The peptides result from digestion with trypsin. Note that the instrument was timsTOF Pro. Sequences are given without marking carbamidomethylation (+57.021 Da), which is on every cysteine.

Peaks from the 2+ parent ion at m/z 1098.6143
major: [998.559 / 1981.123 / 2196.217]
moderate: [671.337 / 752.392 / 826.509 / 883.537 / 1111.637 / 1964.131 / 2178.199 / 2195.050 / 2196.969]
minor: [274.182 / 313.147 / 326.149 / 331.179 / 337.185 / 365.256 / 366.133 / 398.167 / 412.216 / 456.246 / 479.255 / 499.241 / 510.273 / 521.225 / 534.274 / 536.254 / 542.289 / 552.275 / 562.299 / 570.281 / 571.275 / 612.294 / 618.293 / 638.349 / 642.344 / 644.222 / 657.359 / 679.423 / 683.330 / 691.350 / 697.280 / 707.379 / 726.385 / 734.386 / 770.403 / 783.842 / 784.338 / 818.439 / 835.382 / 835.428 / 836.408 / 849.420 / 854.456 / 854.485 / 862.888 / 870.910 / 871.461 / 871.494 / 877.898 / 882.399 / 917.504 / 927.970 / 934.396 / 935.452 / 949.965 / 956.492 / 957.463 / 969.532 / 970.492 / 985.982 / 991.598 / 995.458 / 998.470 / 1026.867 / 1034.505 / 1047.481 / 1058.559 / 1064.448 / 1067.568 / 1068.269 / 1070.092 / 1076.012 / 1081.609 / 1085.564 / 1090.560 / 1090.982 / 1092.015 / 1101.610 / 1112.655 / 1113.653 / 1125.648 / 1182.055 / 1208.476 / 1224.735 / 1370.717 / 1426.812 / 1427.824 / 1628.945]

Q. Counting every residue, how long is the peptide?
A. Its length is 21 residues.

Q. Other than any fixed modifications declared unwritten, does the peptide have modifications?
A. No.

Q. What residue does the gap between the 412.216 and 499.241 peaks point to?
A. The gap equals 87.025 and corresponds to serine (S), which has a residue mass of 87.032.

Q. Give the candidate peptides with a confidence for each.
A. SQPVSATVTTLIDGPTQLIVR 0.99

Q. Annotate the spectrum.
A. 274.18 is y2, 826.51 is y7, 883.54 is y8, 998.56 is y9, 1111.64 is y10, 1224.74 is y11, 1426.81 is y13, 1981.12 is y19, 313.15 is b3, 412.22 is b4, 499.24 is b5, 570.28 is b6, 671.34 is b7, 770.40 is b8, 871.46 is b9, 1085.56 is b11, 1370.72 is b14, 1964.13 is y19-NH3, 552.28 is b6-H2O, 752.39 is b8-H2O, 1067.57 is b11-H2O, 542.29 is a6, 2196.22 is prec, 1427.82 is y13 13C

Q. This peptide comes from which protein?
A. Tenascin R (restrictin, janusin) (tnr, A0A8C7UZN2, Oncorhynchus mykiss), residues 499 to 519 (not unique: other genes encoding it, 1).

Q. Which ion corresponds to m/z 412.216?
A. The ion at m/z 412.216 is b4, corresponding to the first 4 residues (SQPV), charge 1+.

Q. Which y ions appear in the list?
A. y2, y7, y8, y9, y10, y11, y13 and y19.